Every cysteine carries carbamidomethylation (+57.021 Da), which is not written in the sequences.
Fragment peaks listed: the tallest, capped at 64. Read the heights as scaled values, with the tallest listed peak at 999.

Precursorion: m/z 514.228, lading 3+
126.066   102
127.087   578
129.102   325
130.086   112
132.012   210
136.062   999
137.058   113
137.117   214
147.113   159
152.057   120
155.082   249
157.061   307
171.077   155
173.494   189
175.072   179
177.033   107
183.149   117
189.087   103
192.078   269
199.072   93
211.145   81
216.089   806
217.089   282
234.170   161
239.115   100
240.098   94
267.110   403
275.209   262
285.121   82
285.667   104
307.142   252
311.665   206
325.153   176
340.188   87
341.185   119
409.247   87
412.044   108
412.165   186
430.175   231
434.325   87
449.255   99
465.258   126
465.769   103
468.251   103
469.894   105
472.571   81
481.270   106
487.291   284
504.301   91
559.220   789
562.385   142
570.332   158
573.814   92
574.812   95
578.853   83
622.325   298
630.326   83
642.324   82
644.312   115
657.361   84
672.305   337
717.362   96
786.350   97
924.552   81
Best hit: HEYELNST(+79.97)PDKK [fairly high]
Modified residues: phosphorylation on T8
Chemical formula: C63H98N17O26P
Theoretical neutral mass: 1539.6607 Da
Intensity explained: 31%
Backbone bonds with an ion: 8 of 11
Taxon: Homo sapiens
Residues whose order the peaks leave open: H1-E2, S7-T8, P9-D10
Labelled peaks: 129.102 (y1-H2O), 130.086 (y1-NH3), 147.113 (y1), 239.115 (a2), 267.110 (b2), 275.209 (y2), 285.667 (y5-H3PO4^2), 341.185 (internal-PDK), 412.165 (b3-H2O), 430.175 (b3), 487.291 (y4), 559.220 (b4), 570.332 (y5-H3PO4), 644.312 (a5), 657.361 (y6-H3PO4), 672.305 (b5), 786.350 (b6)

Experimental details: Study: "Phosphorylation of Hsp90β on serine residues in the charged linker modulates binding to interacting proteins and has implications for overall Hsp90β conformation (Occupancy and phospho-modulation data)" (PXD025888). The sample comes from Homo sapiens. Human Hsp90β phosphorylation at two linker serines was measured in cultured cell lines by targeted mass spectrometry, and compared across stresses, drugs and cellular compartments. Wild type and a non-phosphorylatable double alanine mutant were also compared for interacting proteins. Instrument for these spectra: Orbitrap Fusion.